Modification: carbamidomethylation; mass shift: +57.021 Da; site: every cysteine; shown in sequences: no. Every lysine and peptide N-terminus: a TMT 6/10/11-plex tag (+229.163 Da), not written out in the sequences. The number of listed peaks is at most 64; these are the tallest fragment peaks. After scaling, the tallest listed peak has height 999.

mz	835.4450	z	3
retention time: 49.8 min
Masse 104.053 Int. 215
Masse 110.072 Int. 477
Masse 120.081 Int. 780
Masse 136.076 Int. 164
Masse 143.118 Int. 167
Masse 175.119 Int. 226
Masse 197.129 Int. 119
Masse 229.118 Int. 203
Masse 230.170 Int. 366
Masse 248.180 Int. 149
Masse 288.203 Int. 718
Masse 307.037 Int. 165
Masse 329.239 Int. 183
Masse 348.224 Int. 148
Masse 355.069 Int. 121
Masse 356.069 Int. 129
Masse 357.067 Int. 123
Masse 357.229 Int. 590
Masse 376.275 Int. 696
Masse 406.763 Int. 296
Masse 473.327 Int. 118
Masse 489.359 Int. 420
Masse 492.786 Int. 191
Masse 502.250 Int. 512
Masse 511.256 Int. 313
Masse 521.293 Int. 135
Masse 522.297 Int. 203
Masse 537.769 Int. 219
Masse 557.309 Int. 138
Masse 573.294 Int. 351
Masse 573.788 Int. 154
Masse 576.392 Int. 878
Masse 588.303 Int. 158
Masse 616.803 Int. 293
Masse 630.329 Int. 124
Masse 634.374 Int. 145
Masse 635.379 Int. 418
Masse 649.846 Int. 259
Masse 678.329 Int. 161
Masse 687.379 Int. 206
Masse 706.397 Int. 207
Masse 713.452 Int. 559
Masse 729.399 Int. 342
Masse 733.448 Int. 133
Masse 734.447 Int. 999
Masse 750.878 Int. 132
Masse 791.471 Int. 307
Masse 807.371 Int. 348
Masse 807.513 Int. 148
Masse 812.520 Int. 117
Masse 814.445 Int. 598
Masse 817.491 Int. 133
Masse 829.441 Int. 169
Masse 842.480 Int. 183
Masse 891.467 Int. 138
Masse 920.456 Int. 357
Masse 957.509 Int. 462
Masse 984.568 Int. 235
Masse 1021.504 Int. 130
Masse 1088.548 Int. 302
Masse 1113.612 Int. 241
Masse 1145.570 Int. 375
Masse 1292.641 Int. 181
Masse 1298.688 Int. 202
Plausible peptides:
* VEDGVLDMGFVEGDVHSLK: 99%
Precursor error: +3.9 ppm | Share of listed intensity explained: 48% | Backbone bonds with an ion: 15 of 18 | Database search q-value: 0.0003 | Measured neutral mass: 2503.313 Da | Residues whose order the peaks leave open: E2-G4, G13-D14
Fragment ions: imm. M (104.053), imm. H (110.072), imm. F (120.081), internal-LD (229.118), whole tag (230.170), b1 (329.239), y4-H2O^2 (348.224), y4^2 (357.229), y1 (376.275), y5^2 (406.763), y2 (489.359), y7^2 (492.786), y8^2 (557.309), y3 (576.392), b4 (630.329), y4 (713.452), b5 (729.399), y5 (812.520), precursor-H2O^3 (829.441), b6 (842.480), b7 (957.509), y7 (984.568), b8 (1088.548), y8 (1113.612), b9 (1145.570), b10 (1292.641)

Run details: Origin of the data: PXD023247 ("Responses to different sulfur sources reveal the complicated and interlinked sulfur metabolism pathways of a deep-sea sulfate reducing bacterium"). The biological material was derived from Oceanidesulfovibrio marinus. Conditions of this sample: run type: fraction series; strain: CS1; material: cells. Protein cleavage by trypsin. Fragmentation by HCD; spectra measured on Q Exactive Plus.